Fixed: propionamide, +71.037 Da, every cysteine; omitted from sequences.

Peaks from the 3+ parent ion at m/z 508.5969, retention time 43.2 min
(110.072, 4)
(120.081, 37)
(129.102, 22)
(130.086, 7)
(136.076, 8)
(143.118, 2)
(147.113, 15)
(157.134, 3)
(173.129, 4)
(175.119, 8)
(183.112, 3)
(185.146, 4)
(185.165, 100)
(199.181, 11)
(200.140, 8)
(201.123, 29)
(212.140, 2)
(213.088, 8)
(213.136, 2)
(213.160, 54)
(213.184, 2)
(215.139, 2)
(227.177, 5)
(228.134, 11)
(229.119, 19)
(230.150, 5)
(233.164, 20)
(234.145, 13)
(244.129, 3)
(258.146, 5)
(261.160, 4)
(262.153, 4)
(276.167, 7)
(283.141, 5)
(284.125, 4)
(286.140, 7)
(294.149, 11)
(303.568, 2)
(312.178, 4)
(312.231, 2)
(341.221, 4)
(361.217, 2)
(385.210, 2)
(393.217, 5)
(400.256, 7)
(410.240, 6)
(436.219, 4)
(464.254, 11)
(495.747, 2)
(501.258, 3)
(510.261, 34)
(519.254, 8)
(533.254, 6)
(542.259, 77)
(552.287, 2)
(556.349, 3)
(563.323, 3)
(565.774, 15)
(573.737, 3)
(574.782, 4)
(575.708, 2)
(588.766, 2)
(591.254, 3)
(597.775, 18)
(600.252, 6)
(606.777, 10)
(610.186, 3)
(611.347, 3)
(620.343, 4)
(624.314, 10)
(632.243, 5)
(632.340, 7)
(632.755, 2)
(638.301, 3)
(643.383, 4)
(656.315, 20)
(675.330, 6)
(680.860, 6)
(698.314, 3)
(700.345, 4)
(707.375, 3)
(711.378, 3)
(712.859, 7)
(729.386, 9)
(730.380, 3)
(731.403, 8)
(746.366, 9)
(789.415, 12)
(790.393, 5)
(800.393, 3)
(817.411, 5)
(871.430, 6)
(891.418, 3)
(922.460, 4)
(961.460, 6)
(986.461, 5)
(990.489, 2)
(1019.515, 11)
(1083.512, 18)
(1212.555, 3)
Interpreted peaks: y1 +K 147.113; y2 +M(ox) 294.149; y3 +V 393.217; y4 +A 464.254; y5 +V 563.323; y6 +G 620.343; y7 +S 707.375; y10 +D(na)AA 986.461; y11 +P 1083.512; y11^2 542.259; y12 +E 1212.555; y12^2 606.777; y13^2 +V 656.315; y14^2 +L 712.859; b2 +VL 213.160; b3 +V 312.231; b6 +EPD(na) 675.330; b7 +A 746.366; b8 +A 817.411; b10 +SG 961.460; y1-18 129.102; y1-17 130.086; y2-64 230.150; y4-64 400.256; y6-64 556.349; y10-64 922.460; y11-64 1019.515; y11-64^2 510.261; y11-18^2 533.254; y12-64^2 574.782; y12-18^2 597.775; y13-64^2 624.314; y14-64^2 680.860; a2 185.165; a8 789.415; internal VE-28 201.123; internal GVA 228.134; internal VE 229.119; internal SGV 244.129
Putative peptide: VLVEPDAASGVAVM(ox)K with a sodium ion in place of a proton (+21.982 Da) (unlocalised) - strong
Precursor neutral mass: 1522.769 Da

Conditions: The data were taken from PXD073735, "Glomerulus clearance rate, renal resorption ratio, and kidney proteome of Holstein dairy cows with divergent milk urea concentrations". Source species: Bos taurus. Experimental condition: strain: German Holstein; material: kidney cortex and medulla; medium: total mixed ration, 15% crude protein. The digest was prepared with trypsin. Measurements were performed with Q Exactive HF as the instrument.